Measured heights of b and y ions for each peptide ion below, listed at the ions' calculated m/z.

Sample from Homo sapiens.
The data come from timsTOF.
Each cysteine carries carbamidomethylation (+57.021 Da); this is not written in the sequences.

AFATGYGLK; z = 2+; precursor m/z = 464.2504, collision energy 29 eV
• 856.456: 6 (y8)
• 709.388: 60 (y7)
• 638.351: 100 (y6)
• 611.282: 76 (b6)
• 537.303: 13 (y5)
• 480.282: 50 (y4)
• 317.218: 50 (y3)

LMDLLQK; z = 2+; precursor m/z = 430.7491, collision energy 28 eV
• 747.407: 70 (y6)
• 616.366: 100 (y5)
• 501.340: 53 (y4)
• 473.243: 27 (b4)
• 388.255: 88 (y3)
• 360.159: 62 (b3)
• 275.171: 35 (y2)

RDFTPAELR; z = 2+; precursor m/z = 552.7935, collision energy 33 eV
• 948.479: 21 (y8)
• 930.468: 14 (b8)
• 833.452: 26 (y7)
• 817.384: 100 (b7)
• 688.341: 28 (b6)
• 686.383: 15 (y6)
• 617.304: 11 (b5)
• 585.336: 37 (y5)
• 520.251: 31 (b4)
• 488.283: 17 (y4)
• 419.204: 7 (b3)
• 288.203: 65 (y2)
• 272.135: 21 (b2)
• 175.119: 15 (y1)

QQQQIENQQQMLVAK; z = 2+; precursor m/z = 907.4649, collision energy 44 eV
• 1429.747: 48 (y12)
• 1188.604: 9 (y10)
• 1059.562: 74 (y9)
• 945.519: 53 (y8)
• 869.411: 19 (b7)
• 817.460: 100 (y7)
• 755.368: 39 (b6)
• 689.401: 75 (y6)

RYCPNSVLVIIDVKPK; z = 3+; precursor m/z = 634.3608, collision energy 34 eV
• 1210.777: 10 (y11)
• 1202.635: 32 (b10)
• 1123.745: 44 (y10)
• 1089.551: 18 (b9)
• 1024.677: 43 (y9)
• 990.483: 57 (b8)
• 911.592: 85 (y8)
• 877.398: 76 (b7)
• 812.524: 30 (y7)
• 778.330: 60 (b6)
• 699.440: 100 (y6)
• 691.298: 32 (b5)
• 601.821: 26 (b10²⁺)
• 586.356: 67 (y5)
• 577.255: 20 (b4)
• 545.279: 28 (b9²⁺)
• 512.842: 77 (y9²⁺)
• 495.745: 33 (b8²⁺)
• 480.202: 59 (b3)
• 471.329: 37 (y4)
• 456.300: 29 (y8²⁺)
• 439.203: 45 (b7²⁺)
• 406.766: 25 (y7²⁺)
• 389.669: 93 (b6²⁺)
• 372.261: 23 (y3)

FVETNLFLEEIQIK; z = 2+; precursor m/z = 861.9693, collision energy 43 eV
• 1246.704: 55 (y10)
• 1222.599: 49 (b10)
• 1132.661: 34 (y9)
• 1019.577: 100 (y8)
• 872.509: 60 (y7)
• 759.425: 37 (y6)
• 704.361: 78 (b6)
• 630.382: 45 (y5)
• 591.277: 75 (b5)
• 477.234: 65 (b4)
• 388.255: 35 (y3)
• 376.187: 37 (b3)

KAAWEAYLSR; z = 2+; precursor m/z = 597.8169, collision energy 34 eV
• 1066.532: 38 (y9)
• 1020.515: 40 (b9)
• 995.495: 40 (y8)
• 924.457: 28 (y7)
• 820.399: 23 (b7)
• 738.378: 100 (y6)
• 657.336: 39 (b6)
• 609.336: 89 (y5)
• 586.298: 24 (b5)
• 538.298: 15 (y4)
• 375.235: 52 (y3)

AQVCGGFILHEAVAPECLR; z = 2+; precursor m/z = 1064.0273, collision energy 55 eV
• 1453.726: 15 (b14)
• 1294.657: 28 (y11)
• 1283.620: 6 (b12)
• 1212.583: 19 (b11)
• 1181.573: 29 (y10)
• 1083.540: 34 (b10)
• 1044.514: 25 (y9)
• 946.482: 26 (b9)
• 915.472: 30 (y8)
• 844.435: 31 (y7)
• 833.397: 15 (b8)
• 745.366: 38 (y6)
• 720.313: 56 (b7)
• 674.329: 45 (y5)
• 573.245: 100 (b6)
• 459.202: 32 (b4)
• 200.103: 50 (b2)

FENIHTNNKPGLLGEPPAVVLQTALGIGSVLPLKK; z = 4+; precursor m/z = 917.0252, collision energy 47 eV
• 1195.777: 27 (y12)
• 1185.134: 63 (b22²⁺)
• 1124.740: 22 (y11)
• 1098.533: 51 (b9)
• 1065.648: 85 (y21²⁺)
• 1064.563: 72 (b20²⁺)
• 1015.029: 69 (b19²⁺)
• 1011.656: 38 (y10)
• 965.495: 100 (b18²⁺)
• 954.635: 39 (y9)
• 841.551: 97 (y8)
• 832.923: 86 (b15²⁺)
• 683.349: 98 (b12²⁺)
• 598.429: 43 (y5)
• 506.332: 61 (y10²⁺)
• 485.345: 60 (y4)
• 391.161: 44 (b3)
• 388.292: 40 (y3)
• 275.208: 48 (y2)

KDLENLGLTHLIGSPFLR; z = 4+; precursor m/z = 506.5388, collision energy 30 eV
• 1140.652: 17 (y10)
• 902.546: 48 (y8)
• 789.462: 100 (y7)
• 770.404: 21 (b7)
• 713.383: 22 (b6)
• 712.425: 41 (y13²⁺)
• 676.378: 42 (y6)
• 674.385: 27 (b12²⁺)
• 627.372: 62 (y11²⁺)
• 619.356: 45 (y5)
• 600.299: 38 (b5)
• 570.830: 56 (y10²⁺)
• 561.301: 40 (b10²⁺)
• 532.324: 42 (y4)
• 520.306: 41 (y9²⁺)
• 486.256: 27 (b4)
• 435.271: 33 (y3)
• 357.213: 42 (b3)
• 288.203: 41 (y2)